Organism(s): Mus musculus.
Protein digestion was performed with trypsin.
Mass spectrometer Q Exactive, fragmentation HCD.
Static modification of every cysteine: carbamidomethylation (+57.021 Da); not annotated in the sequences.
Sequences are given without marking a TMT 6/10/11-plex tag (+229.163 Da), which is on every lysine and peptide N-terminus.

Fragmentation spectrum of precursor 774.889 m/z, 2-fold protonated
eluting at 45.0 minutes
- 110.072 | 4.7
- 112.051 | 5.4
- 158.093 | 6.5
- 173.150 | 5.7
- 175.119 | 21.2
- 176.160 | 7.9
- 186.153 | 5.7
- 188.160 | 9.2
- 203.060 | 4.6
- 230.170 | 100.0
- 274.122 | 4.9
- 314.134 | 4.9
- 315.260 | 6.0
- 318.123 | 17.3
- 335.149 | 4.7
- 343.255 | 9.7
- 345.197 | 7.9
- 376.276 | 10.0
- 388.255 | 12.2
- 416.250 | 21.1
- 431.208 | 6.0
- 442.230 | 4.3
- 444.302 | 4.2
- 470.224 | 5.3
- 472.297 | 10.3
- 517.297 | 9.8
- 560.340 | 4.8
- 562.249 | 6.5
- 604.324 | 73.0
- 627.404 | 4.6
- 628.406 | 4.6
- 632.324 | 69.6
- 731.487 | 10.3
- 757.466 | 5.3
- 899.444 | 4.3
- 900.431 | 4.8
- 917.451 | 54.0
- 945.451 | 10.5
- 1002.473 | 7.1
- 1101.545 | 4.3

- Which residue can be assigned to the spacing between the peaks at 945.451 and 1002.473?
  The observed gap, 57.022, agrees with the residue mass of glycine (G), 57.021.

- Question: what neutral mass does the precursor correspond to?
  1547.763 Da, obtained as 2 × (m/z − 1.00728).

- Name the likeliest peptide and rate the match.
  WTDPTDGVICR
Confidence: very high, 99%

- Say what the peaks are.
  175.119 is y1; 335.149 is y2; 604.324 is y5; 917.451 is y8; 416.250 is b1; 517.297 is b2; 632.324 is b3; 945.451 is b6; 1002.473 is b7; 1101.545 is b8; 158.093 is y1-NH3; 318.123 is y2-NH3; 431.208 is y3-NH3; 899.444 is y8-H2O; 900.431 is y8-NH3; 388.255 is a1; 274.122 is int IC; 314.134 is int TDP; 470.224 is int PTDGV; 230.170 is whole tag